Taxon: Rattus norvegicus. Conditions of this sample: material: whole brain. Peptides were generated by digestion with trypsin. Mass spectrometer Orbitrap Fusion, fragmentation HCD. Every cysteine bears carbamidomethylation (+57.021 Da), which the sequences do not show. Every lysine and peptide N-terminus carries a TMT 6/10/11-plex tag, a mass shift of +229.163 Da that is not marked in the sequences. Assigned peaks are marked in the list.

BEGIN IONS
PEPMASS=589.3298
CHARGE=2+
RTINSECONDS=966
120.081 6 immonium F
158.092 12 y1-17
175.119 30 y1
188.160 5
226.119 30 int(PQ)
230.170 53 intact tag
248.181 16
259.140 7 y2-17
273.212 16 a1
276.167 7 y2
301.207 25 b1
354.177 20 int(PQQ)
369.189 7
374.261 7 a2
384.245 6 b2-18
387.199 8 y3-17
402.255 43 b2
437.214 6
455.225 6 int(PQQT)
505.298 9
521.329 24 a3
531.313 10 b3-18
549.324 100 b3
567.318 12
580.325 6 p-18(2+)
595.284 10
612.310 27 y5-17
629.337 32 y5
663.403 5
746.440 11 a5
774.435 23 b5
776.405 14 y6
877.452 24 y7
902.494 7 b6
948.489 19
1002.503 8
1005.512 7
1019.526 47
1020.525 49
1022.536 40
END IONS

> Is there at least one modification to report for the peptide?
No, none.

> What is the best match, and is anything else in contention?
ATFPQQTR
Certainty: 99%
Other contenders: none

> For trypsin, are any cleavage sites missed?
No.